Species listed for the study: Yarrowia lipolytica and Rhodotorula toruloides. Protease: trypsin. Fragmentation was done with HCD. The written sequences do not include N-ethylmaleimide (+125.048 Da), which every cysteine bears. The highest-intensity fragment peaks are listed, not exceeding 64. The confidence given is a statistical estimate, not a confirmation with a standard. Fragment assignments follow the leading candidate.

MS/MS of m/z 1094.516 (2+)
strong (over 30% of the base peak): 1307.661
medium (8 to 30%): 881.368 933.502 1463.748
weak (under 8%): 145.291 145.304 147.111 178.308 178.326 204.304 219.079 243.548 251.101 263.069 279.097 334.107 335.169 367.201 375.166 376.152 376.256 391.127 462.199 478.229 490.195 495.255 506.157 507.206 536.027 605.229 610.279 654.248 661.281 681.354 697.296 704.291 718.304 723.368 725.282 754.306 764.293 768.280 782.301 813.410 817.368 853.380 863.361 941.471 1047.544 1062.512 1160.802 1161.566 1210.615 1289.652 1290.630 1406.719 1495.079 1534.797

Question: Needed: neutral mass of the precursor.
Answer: In daltons, 2187.017, from (m/z − 1.00728) × 2.

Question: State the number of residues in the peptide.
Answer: Residues: 19.

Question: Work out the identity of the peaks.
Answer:
- y1, 147.111
- internal M(+15.99)A, 219.079
- a2, 251.101
- internal DM(+15.99), 263.069
- b2, 279.097
- internal DM(+15.99)A, 334.107
- y3, 367.201
- internal PYN, 375.166
- internal IDM(+15.99), 376.152
- internal DM(+15.99)AG, 391.127
- y4-NH3, 478.229
- y4, 495.255
- b4, 507.206
- y5, 610.279
- b5, 654.248
- b6-CH4SO, 661.281
- b7-CH4SO, 718.304
- y6, 723.368
- b6, 725.282
- a7, 754.306
- b7-H2O, 764.293
- b7, 782.301
- b8-CH4SO, 817.368
- a8, 853.380
- b8-H2O, 863.361
- b8, 881.368
- y8, 933.502
- y9, 1047.544
- p-CH4SO++, 1062.512
- y10, 1210.615
- y11-H2O, 1289.652
- y11-NH3, 1290.630
- y11, 1307.661
- y12, 1406.719
- y13, 1463.748
- y14, 1534.797

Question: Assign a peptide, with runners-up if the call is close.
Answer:
1. DYIDM(+15.99)AGVPYNPLLDQGYK (confident, 99%)